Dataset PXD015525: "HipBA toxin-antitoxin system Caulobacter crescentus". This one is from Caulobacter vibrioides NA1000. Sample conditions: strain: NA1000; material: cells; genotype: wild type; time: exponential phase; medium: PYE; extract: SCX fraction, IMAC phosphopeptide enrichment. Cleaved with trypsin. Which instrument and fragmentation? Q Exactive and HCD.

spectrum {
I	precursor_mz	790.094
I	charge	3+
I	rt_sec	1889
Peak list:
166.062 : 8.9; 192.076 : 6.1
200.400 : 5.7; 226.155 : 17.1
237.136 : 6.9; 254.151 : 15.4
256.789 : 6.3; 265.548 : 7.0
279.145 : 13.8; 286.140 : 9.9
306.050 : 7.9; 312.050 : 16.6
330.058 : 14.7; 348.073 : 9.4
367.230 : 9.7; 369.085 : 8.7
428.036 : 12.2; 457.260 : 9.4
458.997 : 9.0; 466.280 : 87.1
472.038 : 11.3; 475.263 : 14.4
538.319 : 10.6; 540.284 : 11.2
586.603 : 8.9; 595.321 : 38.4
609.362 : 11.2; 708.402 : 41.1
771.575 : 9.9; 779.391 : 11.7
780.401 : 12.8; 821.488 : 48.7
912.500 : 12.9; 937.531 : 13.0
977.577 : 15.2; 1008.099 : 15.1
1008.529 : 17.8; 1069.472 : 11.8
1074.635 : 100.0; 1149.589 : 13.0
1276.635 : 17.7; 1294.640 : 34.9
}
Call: [Formyl]-HLPVTFGLDASQPGVLIEPPRP
P(correct): 0.70
Also possible: another sequence or form - 0.30
Observed mass: 2367.260 Da
Identified fragments:
166.06 b1
254.15 internal PGV
279.15 b2
286.14 internal GLD
457.26 b4-H2O
466.28 y4
475.26 b4
540.28 b10++
595.32 y5
609.36 internal PGVLIE
708.40 y6
780.40 b7
821.49 y7
977.58 y9
1008.53 b9
1074.64 y10
1276.64 b12-H2O
1294.64 b12